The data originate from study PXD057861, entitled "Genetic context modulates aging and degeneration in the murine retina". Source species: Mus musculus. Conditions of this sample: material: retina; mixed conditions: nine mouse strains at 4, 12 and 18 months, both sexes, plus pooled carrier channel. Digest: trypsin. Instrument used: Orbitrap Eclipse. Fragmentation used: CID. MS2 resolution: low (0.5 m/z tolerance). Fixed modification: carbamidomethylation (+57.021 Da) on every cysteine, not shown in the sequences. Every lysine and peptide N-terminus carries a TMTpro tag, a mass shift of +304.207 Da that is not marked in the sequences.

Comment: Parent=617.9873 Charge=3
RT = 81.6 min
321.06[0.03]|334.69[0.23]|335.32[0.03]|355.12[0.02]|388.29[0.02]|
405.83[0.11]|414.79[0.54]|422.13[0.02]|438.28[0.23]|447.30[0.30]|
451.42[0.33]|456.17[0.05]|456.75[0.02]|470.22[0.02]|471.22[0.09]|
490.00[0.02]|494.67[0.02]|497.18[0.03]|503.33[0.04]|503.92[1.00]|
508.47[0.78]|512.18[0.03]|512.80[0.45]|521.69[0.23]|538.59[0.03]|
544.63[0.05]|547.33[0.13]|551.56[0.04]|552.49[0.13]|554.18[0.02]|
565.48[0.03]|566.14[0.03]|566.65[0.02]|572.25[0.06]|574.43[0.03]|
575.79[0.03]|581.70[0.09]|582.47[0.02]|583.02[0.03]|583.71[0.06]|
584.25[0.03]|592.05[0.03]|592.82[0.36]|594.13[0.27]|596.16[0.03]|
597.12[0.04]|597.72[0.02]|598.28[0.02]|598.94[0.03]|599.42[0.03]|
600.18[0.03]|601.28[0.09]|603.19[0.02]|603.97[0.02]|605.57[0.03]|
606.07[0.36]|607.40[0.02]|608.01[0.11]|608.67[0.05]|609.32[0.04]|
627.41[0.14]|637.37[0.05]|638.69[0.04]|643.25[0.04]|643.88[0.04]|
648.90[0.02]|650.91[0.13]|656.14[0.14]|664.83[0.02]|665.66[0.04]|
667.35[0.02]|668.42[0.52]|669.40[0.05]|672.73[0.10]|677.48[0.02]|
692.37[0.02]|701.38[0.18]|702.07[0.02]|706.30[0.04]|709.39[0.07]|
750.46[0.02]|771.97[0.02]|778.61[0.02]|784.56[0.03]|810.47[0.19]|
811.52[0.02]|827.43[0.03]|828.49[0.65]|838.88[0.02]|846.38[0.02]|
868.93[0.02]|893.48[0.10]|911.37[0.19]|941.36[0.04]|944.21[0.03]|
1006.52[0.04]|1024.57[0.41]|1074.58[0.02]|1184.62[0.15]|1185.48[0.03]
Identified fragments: {"y_1+ +K": 451.42, "y_2+ +G": 508.47, "y_3+ +C": 668.42, "y_3++": 334.69, "y_4+ +C": 828.49, "y_4++": 414.79, "y_5++ +L": 471.22, "y_6++ +T": 521.69, "b_3+ +CML": 709.39, "b_4+ +T": 810.47, "b_5+ +T": 911.37, "b_6+ +L": 1024.57, "b_6++": 512.80, "b_7+ +C": 1184.62, "b_7++": 592.82, "b_8++ +C": 672.73, "b_9++ +G": 701.38, "b_5-H2O+": 893.48, "b_5-H2O++": 447.30, "b_6-H2O++": 503.92, "b_4++ or y_4-H2O++": 405.83, "y_3+ isotope": 669.40, "b_4+ isotope": 811.52, "b_7+ isotope": 1185.48}
Sequences that fit:
#1 CMLTTLCCGK - almost certain, 99%
PTMs: only the fixed ones; Molecular formula: C64[13C]14H136N16[15N]4O22S4; Precursor error: +1.5 ppm; Share of listed intensity explained: 65%; Bond coverage: 7 of 9; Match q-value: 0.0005; Protein match: Rhodopsin (Rho, P15409); Position in protein: 316-325; Neutral mass: 1850.940 Da; Peptide ends: one end was not made by the enzyme; Order not fixed by the main ion series: C1-L3